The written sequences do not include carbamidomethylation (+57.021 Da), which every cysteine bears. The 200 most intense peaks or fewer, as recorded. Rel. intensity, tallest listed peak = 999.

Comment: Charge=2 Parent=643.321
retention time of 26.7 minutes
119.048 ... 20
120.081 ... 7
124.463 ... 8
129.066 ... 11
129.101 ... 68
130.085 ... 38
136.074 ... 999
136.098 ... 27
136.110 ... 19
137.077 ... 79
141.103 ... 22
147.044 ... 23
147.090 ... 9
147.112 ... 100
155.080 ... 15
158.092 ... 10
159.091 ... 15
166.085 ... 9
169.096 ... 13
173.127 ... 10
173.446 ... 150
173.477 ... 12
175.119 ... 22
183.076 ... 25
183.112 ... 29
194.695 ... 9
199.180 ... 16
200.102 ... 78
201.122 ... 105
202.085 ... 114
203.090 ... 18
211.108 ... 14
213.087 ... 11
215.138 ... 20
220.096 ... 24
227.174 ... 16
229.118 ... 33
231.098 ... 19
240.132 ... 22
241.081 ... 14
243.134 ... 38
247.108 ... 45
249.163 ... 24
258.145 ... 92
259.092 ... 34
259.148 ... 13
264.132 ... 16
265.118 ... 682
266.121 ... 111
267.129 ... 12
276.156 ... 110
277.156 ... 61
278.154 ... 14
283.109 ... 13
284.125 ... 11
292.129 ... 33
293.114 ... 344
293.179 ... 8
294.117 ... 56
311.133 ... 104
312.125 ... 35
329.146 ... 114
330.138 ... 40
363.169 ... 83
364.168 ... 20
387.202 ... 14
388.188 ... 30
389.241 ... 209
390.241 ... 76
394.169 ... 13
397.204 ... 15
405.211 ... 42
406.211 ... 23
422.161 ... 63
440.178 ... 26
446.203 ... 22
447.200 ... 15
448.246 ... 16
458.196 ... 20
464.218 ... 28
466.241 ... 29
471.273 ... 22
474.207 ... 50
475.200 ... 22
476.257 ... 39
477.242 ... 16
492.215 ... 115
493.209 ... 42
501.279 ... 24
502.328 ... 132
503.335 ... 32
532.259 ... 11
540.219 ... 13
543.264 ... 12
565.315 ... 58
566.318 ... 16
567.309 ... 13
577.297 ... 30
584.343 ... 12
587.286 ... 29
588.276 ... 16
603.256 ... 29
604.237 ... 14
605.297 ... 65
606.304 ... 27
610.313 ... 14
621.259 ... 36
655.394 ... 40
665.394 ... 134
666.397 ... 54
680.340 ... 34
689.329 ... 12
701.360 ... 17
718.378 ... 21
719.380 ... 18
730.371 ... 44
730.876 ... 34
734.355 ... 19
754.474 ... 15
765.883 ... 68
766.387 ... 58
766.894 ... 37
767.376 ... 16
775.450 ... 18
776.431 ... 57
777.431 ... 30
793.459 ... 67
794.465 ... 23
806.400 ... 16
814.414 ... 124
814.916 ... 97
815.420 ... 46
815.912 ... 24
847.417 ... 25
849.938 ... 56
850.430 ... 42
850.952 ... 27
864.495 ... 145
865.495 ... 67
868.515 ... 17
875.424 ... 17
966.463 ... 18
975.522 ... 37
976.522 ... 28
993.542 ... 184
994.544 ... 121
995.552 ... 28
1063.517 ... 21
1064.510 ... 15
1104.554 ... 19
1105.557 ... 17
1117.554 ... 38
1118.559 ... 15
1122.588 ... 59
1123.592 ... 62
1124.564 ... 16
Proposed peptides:
- YEEAQYILEK 99%
Modified residues: none; Molecular formula: C59H88N12O20; Calculated mass: 1284.6238 Da; Cleavages seen: 9 of 9; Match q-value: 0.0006; Protein match: dTDP-4-dehydrorhamnose reductase (rfbD, D5RFH7); Protein positions: 233-242; Species: Fusobacterium nucleatum; Neutral mass: 1284.627 Da; Stretches of unproven order: none
Labelled peaks: 130.09 y1-NH3; 136.07 Y immonium; 137.08 Y immonium M+1; 147.11 y1; 249.16 internal YI-CO; 258.15 y2-H2O; 259.15 y2-H2O M+1; 265.12 a2; 266.12 a2 M+1; 276.16 y2; 277.16 internal YI; 293.11 b2; 294.12 b2 M+1; 363.17 internal AQY; 389.24 y3; 390.24 internal YIL; 394.17 a3; 422.16 b3; 458.20 internal EEAQ; 476.26 internal AQYI; 492.22 internal EAQY; 502.33 y4; 503.34 y4 M+1; 603.26 b5-H2O; 604.24 b5-NH3; 621.26 b5; 665.39 y5; 666.40 y5 M+1; 775.45 y6-H2O; 776.43 y6-NH3; 777.43 y6-NH3 M+1; 793.46 y6; 794.47 y6 M+1; 864.50 y7; 865.50 y7 M+1; 975.52 y8-H2O; 976.52 y8-H2O M+1; 993.54 y8; 994.54 y8 M+1; 995.55 y8 M+2; 1104.55 y9-H2O; 1105.56 y9-H2O M+1; 1122.59 y9; 1123.59 y9 M+1

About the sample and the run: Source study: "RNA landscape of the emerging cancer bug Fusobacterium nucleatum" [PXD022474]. The material is from Fusobacterium nucleatum subsp. nucleatum ATCC 23726. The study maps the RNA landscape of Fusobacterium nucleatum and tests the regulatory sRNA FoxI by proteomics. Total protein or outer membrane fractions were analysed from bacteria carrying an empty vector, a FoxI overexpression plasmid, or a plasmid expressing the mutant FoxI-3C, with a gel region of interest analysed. Experimental condition: strain: ATCC 23726. Proteins were digested with trypsin. Data were collected with HCD fragmentation on Orbitrap Fusion.